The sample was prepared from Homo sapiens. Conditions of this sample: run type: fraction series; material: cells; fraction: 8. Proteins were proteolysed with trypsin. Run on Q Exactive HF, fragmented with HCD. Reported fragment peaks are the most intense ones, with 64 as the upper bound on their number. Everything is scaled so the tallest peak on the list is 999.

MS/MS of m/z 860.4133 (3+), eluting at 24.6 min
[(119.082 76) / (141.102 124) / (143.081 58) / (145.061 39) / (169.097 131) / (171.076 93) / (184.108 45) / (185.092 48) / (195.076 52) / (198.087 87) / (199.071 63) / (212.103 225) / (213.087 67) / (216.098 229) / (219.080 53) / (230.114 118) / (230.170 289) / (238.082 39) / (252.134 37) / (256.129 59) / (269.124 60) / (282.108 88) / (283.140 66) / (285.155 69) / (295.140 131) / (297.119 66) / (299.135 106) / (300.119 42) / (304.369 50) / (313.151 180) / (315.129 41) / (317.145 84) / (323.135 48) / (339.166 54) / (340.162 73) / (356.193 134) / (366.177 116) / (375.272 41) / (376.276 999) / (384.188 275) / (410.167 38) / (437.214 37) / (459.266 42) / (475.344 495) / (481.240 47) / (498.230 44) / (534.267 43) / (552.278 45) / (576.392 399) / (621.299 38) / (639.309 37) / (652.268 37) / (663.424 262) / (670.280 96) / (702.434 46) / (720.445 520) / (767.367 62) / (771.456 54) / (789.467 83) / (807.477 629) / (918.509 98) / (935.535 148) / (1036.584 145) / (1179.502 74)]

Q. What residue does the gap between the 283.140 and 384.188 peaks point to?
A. The residue matching the gap of 101.048 is threonine (T), residue mass 101.048.

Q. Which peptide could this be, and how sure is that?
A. APNTPASGANGDGSMSQTQSGSTVK[TMT6plex], secure

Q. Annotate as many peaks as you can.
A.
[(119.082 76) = ? / (141.102 124) = a2 / (143.081 58) = ? / (145.061 39) = int. SG / (169.097 131) = b2 / (171.076 93) = ? / (184.108 45) = int. PN-CO / (185.092 48) = ? / (195.076 52) = ? / (198.087 87) = int. NT-H2O / (199.071 63) = ? / (212.103 225) = int. PN / (213.087 67) = ? / (216.098 229) = int. NT / (219.080 53) = int. SM / (230.114 118) = int. QT / (230.170 289) = tag ion / (238.082 39) = ? / (252.134 37) = ? / (256.129 59) = int. PAS / (269.124 60) = ? / (282.108 88) = ? / (283.140 66) = b3 / (285.155 69) = ? / (295.140 131) = int. PNT-H2O / (297.119 66) = ? / (299.135 106) = int. SQT-H2O / (300.119 42) = ? / (304.369 50) = ? / (313.151 180) = int. PNT / (315.129 41) = ? / (317.145 84) = int. SQT / (323.135 48) = ? / (339.166 54) = ? / (340.162 73) = ? / (356.193 134) = a4 / (366.177 116) = b4-H2O / (375.272 41) = ? / (376.276 999) = y1 / (384.188 275) = b4 / (410.167 38) = ? / (437.214 37) = ? / (459.266 42) = y7-H2O++ / (475.344 495) = y2 / (481.240 47) = b5 / (498.230 44) = int. PASGAN / (534.267 43) = b6-H2O / (552.278 45) = b6 / (576.392 399) = y3 / (621.299 38) = b7-H2O / (639.309 37) = b7 / (652.268 37) = ? / (663.424 262) = y4 / (670.280 96) = ? / (702.434 46) = y5-H2O / (720.445 520) = y5 / (767.367 62) = b9 / (771.456 54) = ? / (789.467 83) = y6-H2O / (807.477 629) = y6 / (918.509 98) = y7-NH3 / (935.535 148) = y7 / (1036.584 145) = y8 / (1179.502 74) = b14-H2O]

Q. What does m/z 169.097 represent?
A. Peak m/z 169.097 -> b2: the first 2 residues (AP), charge 1+.

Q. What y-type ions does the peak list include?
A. y1, y2, y3, y4, y5, y6, y7 and y8.

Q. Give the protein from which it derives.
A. Protease 1 (P15636, Achromobacter lyticus), residues 287 to 311.

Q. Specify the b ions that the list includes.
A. b2, b3, b4, b5, b6, b7 and b9.